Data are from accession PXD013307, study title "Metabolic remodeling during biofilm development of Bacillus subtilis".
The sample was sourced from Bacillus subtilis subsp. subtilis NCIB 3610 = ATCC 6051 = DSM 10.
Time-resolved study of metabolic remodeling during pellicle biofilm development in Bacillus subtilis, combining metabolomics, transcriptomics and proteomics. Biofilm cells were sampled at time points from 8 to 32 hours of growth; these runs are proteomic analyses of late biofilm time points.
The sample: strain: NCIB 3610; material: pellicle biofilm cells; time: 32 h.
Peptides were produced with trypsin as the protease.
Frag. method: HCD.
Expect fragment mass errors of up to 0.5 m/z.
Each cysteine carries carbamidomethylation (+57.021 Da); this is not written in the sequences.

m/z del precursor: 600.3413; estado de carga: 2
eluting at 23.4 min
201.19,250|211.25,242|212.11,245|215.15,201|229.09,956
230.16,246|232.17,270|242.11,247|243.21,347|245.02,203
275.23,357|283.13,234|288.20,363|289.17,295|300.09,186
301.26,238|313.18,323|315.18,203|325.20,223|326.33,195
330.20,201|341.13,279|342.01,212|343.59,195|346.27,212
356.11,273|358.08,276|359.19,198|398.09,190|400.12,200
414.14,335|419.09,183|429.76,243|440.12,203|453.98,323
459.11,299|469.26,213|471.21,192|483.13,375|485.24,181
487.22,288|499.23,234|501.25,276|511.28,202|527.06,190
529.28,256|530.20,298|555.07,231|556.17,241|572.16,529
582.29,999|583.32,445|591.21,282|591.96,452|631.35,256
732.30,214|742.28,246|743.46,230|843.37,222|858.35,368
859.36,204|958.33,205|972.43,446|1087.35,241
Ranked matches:
1. NNLDANVIAKK (almost certain)
Modifications: none
Theoretical neutral mass: 1198.6670 Da
Backbone bonds with an ion: 5 of 10
From protein: Arginine biosynthesis bifunctional protein ArgJ (argJ, P36843)
Position in protein: 294-304
Order not shown by the fragments: D4-V7
Ion assignments: 229.09 [b2] | 858.35 [y8] | 275.23 [y2] | 459.11 [y4] | 591.21 [precursor-H2O++] | 212.11 [b2-NH3] | 429.76 [y8++] | 325.20 [b3-NH3] | 346.27 [y3] | 859.36 [y8 M+1] | 440.12 [b4-NH3]